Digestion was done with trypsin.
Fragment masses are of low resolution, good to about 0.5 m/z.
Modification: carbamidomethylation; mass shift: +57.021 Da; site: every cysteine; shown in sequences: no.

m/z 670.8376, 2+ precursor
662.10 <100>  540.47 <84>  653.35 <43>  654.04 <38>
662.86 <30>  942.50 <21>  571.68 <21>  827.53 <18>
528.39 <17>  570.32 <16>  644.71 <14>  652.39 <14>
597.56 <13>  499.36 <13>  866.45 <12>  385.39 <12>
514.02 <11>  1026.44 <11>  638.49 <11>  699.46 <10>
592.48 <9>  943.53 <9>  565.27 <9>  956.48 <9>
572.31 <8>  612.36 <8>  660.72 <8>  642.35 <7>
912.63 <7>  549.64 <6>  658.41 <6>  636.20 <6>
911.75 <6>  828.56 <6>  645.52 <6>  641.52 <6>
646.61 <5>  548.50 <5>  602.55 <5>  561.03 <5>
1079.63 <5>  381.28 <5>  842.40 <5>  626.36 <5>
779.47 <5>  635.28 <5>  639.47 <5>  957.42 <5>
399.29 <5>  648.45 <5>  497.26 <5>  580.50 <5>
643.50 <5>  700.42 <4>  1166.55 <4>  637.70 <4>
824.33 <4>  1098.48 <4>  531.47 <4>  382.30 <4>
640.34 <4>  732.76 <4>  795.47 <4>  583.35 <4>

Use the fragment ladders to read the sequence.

The precursor ion at m/z 670.8376 carries charge 2+, so its neutral mass is 1339.661 Da.

For the y series, read from the C-terminus and start from water plus a proton (19.018):
y ion 385.39: +366.37 = a gap, left open
y ion 499.36: +113.97 = N
y ion 612.36: +113.00 = L/I
y ion 699.46: +87.10 = S
y ion 827.53: +128.07 = K/Q
y ion 942.50: +114.97 = D
y ion 1079.63: +137.13 = H
Step from the final y ion to the whole peptide (MH+): 261.04 = possibly C(+57.02) + T, or F + N, or M(+15.99) + N

Start at 1.007 (a proton) and follow the b series from the N-terminus:
b ion 399.29: +398.28 = a gap, left open
b ion 642.35: +243.06 = possibly D + K/Q, or E + N, or G + W, or R + S
b ion 842.40: +200.05 = possibly A + E, or L/I + S, or T + V
b ion 956.48: +114.08 = N
b ion 1166.55: +210.07 = possibly L/I + P
End of the b ladder to MH+ - H2O: 156.11 = R

Reading, N- to C-terminus: [261.04]HD(K/Q)SLN[210.07]R (unresolved stretches are given as masses). Read L as L or I.

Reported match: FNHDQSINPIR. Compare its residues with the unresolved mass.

FN weighs 261.111, for the gap of 261.04.
PI weighs 210.137, for the gap of 210.07.
Peptide mass: 1339.663 Da (calculated).

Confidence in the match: high
Ion assignments:
* 381.28 = b3-H2O+
* 385.39 = y3+
* 399.29 = b3+
* 497.26 = b4-NH3+
* 499.36 = y4+
* 540.47 = y9++
* 597.56 = y10++
* 612.36 = y5+
* 642.35 = b5+
* 662.10 = p-H2O++
* 699.46 = y6+
* 700.42 = y6+ isotope
* 824.33 = b7-H2O+
* 827.53 = y7+
* 828.56 = y7+ isotope
* 842.40 = b7+
* 942.50 = y8+
* 943.53 = y8+ isotope
* 956.48 = b8+
* 957.42 = b8+ isotope
* 1079.63 = y9+
* 1166.55 = b10+